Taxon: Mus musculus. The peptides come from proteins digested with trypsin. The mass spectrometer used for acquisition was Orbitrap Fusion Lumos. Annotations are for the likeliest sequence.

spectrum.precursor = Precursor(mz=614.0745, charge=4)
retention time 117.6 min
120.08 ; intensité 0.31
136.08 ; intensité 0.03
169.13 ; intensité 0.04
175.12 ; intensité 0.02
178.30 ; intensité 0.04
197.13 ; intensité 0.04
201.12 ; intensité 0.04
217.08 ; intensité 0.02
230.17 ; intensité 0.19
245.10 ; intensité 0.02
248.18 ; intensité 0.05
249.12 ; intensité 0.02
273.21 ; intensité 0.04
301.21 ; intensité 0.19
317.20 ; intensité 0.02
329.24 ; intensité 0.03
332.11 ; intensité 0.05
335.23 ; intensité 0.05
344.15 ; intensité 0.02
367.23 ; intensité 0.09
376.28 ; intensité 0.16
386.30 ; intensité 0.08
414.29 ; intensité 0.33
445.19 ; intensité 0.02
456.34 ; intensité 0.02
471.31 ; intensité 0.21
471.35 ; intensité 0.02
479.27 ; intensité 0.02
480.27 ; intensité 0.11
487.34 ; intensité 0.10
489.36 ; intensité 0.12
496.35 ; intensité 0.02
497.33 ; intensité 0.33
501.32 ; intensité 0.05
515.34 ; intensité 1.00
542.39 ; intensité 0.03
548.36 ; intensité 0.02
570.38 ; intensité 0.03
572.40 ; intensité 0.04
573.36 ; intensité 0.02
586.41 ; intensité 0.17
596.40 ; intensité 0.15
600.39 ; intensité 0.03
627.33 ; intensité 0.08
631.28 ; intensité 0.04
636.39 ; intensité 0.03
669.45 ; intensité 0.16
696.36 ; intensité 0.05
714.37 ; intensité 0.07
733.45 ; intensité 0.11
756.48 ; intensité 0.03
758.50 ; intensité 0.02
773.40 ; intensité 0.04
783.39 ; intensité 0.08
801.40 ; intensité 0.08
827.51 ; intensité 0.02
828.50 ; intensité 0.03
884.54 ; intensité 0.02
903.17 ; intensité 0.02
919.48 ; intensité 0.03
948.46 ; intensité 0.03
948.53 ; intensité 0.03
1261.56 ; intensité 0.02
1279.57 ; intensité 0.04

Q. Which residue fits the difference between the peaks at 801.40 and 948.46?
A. Here the gap is 147.06, a match for phenylalanine (F) with its residue mass of 147.07.

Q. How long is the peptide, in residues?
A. Number of residues: 17.

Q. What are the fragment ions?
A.
| m/z | ion |
|---|---|
| 120.08 | immonium F |
| 136.08 | immonium Y |
| 230.17 | whole tag |
| 317.20 | b1 |
| 332.11 | int(TDD) |
| 335.23 | y4-CH4SO++ |
| 344.15 | int(DDI) |
| 367.23 | y4++ |
| 376.28 | y1 |
| 445.19 | int(TDDI) |
| 471.35 | y2-H2O |
| 480.27 | b2 |
| 489.36 | y2 |
| 572.40 | y3-CH4SO |
| 627.33 | b3 |
| 636.39 | y3 |
| 669.45 | y4-CH4SO |
| 696.36 | b4-H2O |
| 714.37 | b4 |
| 733.45 | y4 |
| 773.40 | a5 |
| 783.39 | b5-H2O |
| 801.40 | b5 |
| 884.54 | y6-CH4SO |
| 948.46 | b6 |
| 948.53 | y6 |
| 1261.56 | b9-H2O |
| 1279.57 | b9 |

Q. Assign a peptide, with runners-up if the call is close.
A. [+229.1629]-SYFSSFTDDIISQPM[+15.9949]LK[+229.1629], 99%

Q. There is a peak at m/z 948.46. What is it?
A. m/z 948.46 is b6: the first 6 residues (SYFSSF), charge 1+.

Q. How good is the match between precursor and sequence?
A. theoretical_mz=614.0723; error=+3.6 ppm.

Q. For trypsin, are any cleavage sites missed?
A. The peptide contains none.

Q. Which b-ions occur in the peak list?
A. b1, b2, b3, b4, b5, b6 and b9.